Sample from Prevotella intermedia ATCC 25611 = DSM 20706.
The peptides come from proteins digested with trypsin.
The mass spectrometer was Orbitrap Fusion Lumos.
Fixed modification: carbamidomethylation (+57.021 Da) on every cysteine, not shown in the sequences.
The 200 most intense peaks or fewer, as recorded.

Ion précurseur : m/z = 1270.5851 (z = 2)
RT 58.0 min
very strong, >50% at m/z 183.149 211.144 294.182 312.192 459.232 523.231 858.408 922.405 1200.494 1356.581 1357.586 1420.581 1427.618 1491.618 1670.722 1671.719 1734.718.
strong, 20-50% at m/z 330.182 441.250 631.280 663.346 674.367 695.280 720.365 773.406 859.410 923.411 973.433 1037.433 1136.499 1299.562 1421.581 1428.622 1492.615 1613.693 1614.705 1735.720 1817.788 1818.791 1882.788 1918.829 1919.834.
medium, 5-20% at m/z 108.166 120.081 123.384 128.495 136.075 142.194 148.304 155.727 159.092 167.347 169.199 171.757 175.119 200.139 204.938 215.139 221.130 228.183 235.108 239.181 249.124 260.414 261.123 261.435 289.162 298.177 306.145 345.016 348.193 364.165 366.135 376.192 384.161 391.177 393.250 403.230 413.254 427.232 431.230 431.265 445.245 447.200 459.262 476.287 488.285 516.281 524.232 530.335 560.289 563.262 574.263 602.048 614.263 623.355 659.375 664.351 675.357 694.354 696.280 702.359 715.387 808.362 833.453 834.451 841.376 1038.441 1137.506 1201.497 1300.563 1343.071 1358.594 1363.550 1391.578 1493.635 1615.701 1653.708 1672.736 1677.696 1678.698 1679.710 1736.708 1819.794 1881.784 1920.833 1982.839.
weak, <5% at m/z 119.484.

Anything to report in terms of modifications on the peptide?
Yes, oxidation on M19.

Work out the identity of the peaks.
1356.581  y12-CH4SO
1670.722  y15-CH4SO
312.192  int. PIT
1427.618  y13-CH4SO
1420.581  y12
1491.618  y13
858.408  y8-CH4SO
294.182  int. PIT-H2O
1671.719  y15-CH4SO 13C
1357.586  y12-CH4SO 13C
1734.718  y15
459.232  y4-CH4SO
922.405  y8
523.231  y4
1200.494  y10
1428.622  y13-CH4SO 13C
695.280  y6
1817.788  y16-CH4SO
1735.720  y15 13C
1492.615  y13 13C
1919.834  y17-CH4SO 13C
1421.581  y12 13C
1918.829  y17-CH4SO
1613.693  y14-CH4SO
859.410  y8-CH4SO 13C
1136.499  y10-CH4SO
1818.791  y16-CH4SO 13C
330.182  b3-H2O
1037.433  y9
1614.705  y14-CH4SO 13C
1882.788  y16 13C
631.280  y6-CH4SO
1299.562  y11-CH4SO
923.411  y8 13C
973.433  y9-CH4SO
1881.784  y16
1201.497  y10 13C
1819.794  y16-CH4SO 13C2
459.262  int. PITF
1677.696  y14
427.232  b4-H2O
1920.833  y17-CH4SO 13C2
1678.698  y14 13C
1672.736  y15-CH4SO 13C2
1982.839  y17
1137.506  y10-CH4SO 13C
1615.701  y14-CH4SO 13C2
120.081  immonium F
376.192  y3
1736.708  y15 13C2
175.119  y1
1038.441  y9 13C
1363.550  y11
235.108  b2
808.362  y7
1358.594  y12-CH4SO 13C2
289.162  y2
298.177  int. SLP
445.245  b4
391.177  int. FGW
702.359  int. PITFGW
516.281  int. PITFG
1300.563  y11-CH4SO 13C
696.280  y6 13C
524.232  y4 13C
1679.710  y14 13C2
659.375  b6
159.092  immonium W
348.193  b3
306.145  int. TFG
136.075  immonium Y

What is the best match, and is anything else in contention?
FSLPITFGWAGYYDNIGDM(ox)SNR (confidence 99%)

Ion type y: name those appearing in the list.
y1, y2, y3, y4, y6, y7, y8, y9, y10, y11, y12, y13, y14, y15, y16 and y17.

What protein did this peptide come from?
SusC/RagA family protein (CTM46_02920, A0A2D3LIW4), residues 773 to 794 (not unique: other genes encoding it, 3).

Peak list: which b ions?
b2, b3, b4 and b6.

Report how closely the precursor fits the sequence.
Calculated m/z 1270.5812 implies an error of +3.1 ppm.